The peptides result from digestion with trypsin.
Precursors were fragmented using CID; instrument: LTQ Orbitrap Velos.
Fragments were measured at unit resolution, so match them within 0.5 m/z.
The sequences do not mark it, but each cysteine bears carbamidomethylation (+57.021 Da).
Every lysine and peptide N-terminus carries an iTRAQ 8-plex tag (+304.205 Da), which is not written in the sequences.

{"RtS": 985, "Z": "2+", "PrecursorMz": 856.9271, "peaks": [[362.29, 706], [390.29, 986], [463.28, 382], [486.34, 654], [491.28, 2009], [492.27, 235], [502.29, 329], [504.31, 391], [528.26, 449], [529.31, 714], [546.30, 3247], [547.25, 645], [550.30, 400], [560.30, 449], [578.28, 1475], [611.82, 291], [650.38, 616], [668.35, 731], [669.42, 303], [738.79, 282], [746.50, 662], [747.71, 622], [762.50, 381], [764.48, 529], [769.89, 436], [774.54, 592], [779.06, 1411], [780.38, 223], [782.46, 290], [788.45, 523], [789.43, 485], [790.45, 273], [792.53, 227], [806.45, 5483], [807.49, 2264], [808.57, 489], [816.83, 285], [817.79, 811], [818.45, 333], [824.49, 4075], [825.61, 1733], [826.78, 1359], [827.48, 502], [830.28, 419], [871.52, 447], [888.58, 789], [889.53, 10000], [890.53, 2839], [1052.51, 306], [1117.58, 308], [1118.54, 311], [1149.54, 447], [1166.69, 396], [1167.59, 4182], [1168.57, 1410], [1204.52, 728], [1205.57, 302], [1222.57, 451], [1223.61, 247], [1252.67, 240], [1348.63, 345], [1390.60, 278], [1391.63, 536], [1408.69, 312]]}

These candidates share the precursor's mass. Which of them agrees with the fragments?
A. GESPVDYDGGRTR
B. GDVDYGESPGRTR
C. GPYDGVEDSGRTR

Answer: A, GESPVDYDGGRTR. A count of matched b and y ions gives 12 for A, 2 for B and 3 for C.

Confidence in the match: 99%
Marked peaks:
889.53 → b6
806.45 → y7-H2O
1167.59 → b8
824.49 → y7
546.30 → y5
890.53 → b6 M+1
807.49 → y7-H2O M+1
491.28 → b2
825.61 → y7 M+1
578.28 → b3
1168.57 → b8 M+1
1204.52 → y11-H2O
529.31 → y5-NH3
362.29 → b1
746.50 → a5
547.25 → y5 M+1
774.54 → b5
1222.57 → y11
528.26 → y5-H2O
560.30 → b3-H2O
1149.54 → b8-H2O
871.52 → b6-H2O
550.30 → a3
463.28 → a2
1118.54 → y10-NH3
1117.58 → y10-H2O
1052.51 → b7
611.82 → y11²⁺
1223.61 → y11 M+1
492.27 → b2 M+1